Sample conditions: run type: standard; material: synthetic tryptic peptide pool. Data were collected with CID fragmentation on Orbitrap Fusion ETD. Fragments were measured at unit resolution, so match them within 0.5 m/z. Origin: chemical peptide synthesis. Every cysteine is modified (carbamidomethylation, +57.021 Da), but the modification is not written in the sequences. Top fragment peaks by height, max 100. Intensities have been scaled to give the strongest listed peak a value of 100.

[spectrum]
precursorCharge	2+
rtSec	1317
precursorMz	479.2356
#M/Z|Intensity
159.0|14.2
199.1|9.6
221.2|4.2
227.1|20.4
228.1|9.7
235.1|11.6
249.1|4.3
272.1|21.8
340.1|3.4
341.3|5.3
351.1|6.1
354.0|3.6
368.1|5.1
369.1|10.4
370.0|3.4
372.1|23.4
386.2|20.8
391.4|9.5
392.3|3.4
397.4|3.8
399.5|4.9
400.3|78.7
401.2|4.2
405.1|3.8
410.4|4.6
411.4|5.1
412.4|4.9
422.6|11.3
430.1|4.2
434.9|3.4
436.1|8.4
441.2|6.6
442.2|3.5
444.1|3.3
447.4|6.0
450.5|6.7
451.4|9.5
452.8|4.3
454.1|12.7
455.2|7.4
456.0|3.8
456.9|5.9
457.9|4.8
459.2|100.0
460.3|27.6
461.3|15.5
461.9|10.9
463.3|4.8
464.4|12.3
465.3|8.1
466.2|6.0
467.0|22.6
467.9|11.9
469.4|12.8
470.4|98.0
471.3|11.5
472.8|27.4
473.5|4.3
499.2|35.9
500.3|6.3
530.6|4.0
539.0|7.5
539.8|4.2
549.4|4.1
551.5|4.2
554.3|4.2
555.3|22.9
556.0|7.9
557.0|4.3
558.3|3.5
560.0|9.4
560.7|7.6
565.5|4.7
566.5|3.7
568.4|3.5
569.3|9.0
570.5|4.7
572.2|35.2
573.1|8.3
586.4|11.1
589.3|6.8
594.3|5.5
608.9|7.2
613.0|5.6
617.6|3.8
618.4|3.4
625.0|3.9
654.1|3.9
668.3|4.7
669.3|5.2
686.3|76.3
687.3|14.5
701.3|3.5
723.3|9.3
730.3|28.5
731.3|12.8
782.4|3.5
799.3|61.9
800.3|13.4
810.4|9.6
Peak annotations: 459.2: y4, 470.4: parent-H2O²⁺, 400.3: y7²⁺, 686.3: y6, 799.3: y7, 499.2: b5, 572.2: y5, 460.3: y4+i, 372.1: y3, 272.1: b3, 386.2: b4, 687.3: y6+i, 159.0: b2, 800.3: y7+i, 235.1: y2, 586.4: b6, 369.1: b4-NH3, 810.4: b8, 723.3: b7, 569.3: b6-NH3, 573.1: y5+i, 441.2: y4-H2O, 500.3: b5+i, 368.1: b4-H2O, 668.3: y6-H2O, 554.3: y5-H2O, 370.0: b4-NH3+i
Putative peptide: SALNLSHSE, 99%
Formula: C39H64N12O16; Explained intensity: 57%; Bond coverage: 7 of 8; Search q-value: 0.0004; Residues the ladder does not order: S1-A2